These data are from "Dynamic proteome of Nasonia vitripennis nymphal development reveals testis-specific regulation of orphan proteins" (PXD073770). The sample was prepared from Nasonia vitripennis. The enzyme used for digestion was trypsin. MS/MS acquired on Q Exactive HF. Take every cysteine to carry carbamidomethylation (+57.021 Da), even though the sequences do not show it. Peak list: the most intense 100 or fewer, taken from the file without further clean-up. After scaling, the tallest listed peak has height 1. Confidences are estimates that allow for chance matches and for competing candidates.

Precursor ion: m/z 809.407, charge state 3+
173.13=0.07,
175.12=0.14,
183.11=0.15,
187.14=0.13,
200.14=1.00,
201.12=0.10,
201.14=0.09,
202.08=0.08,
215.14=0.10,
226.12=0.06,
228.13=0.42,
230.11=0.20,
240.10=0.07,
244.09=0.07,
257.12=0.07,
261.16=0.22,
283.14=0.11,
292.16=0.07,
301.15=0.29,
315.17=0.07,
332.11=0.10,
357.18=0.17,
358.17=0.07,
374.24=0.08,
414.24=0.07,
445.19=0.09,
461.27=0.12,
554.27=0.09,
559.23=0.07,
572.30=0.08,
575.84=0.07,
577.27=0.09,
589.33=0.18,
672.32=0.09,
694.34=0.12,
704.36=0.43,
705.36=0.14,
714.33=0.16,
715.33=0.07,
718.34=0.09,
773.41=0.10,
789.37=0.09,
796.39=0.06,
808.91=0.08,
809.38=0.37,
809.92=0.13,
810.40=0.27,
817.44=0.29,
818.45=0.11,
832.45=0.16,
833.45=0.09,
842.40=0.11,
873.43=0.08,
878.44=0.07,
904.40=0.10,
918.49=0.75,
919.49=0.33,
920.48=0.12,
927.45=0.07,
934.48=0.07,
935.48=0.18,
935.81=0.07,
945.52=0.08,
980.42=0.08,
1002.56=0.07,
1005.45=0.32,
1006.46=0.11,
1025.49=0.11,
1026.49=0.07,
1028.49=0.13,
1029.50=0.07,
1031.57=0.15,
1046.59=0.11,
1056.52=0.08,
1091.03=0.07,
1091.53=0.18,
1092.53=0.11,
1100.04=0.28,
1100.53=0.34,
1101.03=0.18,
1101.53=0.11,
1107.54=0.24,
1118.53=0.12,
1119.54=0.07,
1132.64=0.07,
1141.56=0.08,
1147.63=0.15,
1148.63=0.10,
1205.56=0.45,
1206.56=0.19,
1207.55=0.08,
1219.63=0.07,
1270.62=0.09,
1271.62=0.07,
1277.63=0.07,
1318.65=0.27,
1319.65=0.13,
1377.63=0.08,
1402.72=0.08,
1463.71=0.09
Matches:
1) NISDEIYKDESTITIDQSINK, 99%
Modified residues: none; Chemical formula: C103H168N26O41; Monoisotopic mass: 2425.1860 Da; Matched intensity: 49%; Bonds covered: 14 of 20; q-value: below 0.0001; From protein: Uncharacterized protein (A0A7M6W8J7); Protein's organism: Nasonia vitripennis; Stretches of unproven order: N1-I2, D4-E5, Y7-K8, D9-E10, S11-T12, N20-K21
Annotation:
mz,ion
200.14,a2
918.49,y8
704.36,y6
228.13,b2
1100.53,y19++ isotope
919.49,y8 isotope
817.44,y7
1100.04,y19++
261.16,y2
1091.53,y19-NH3++
589.33,y5
1101.03,y19++ 2nd isotope
357.18,internal IDQ
183.11,internal IS-H2O
1031.57,y9
705.36,y6 isotope
187.14,internal TI-CO
461.27,y4
1101.53,y19++ 3rd isotope
332.11,internal SDE
215.14,internal TI
201.12,internal IS
1463.71,y13
201.14,a2 isotope
445.19,internal ISDE
672.32,b6
1056.52,y18++
1207.55,b10
374.24,y3
1377.63,b12-H2O
572.30,y5-NH3
559.23,b5
315.17,b3
173.13,internal IS-CO
244.09,internal DQ
292.16,internal YK
1091.03,y19-H2O++
934.48,y16++
1219.63,y11